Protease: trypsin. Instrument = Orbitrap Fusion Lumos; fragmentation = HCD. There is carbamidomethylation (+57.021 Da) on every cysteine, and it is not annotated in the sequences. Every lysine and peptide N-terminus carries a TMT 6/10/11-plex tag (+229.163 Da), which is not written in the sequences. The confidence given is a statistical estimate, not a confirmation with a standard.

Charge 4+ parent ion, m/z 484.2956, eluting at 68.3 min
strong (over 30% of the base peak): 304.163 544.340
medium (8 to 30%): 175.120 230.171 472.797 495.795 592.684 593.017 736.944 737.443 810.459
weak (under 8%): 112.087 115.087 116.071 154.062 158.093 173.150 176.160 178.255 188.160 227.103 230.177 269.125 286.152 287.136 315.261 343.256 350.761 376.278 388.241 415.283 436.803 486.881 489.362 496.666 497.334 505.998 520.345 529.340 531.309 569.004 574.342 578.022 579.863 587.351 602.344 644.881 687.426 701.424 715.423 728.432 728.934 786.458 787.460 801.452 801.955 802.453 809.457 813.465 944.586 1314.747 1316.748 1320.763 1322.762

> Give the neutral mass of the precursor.
Take the m/z, subtract 1.00728, multiply what remains by 4, and you get 1933.153 Da.

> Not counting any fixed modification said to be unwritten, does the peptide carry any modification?
Nope.

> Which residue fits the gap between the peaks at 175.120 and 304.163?
Observed 129.043, residue mass 129.043, matched to glutamate (E).

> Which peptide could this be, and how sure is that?
LKEDLTKDER [99%]

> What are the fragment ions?
| m/z | ion |
|---|---|
| 304.163 | y2 |
| 544.340 | b8^3 |
| 230.171 | cleaved tag |
| 472.797 | b4^2 |
| 175.120 | y1 |
| 495.795 | y6^2 |
| 687.426 | int. DLTK |
| 287.136 | y2-17 |
| 787.460 | y9-18^2 |
| 286.152 | y2-18 |
| 587.351 | b9^3 |
| 158.093 | y1-17 |
| 574.342 | int. TKD |
| 343.256 | b1 |
| 529.340 | b5^2 |
| 315.261 | a1 |
| 415.283 | b3^2 |
| 505.998 | b7^3 |
| 350.761 | b2^2 |
| 531.309 | y9^3 |
| 112.087 | imm R-17 |
| 579.863 | b6^2 |
| 715.423 | int. KEDL |
| 944.586 | b4 |

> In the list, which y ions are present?
y1, y2, y6 and y9.

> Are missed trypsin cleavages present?
After K2 and K7; 2 in total.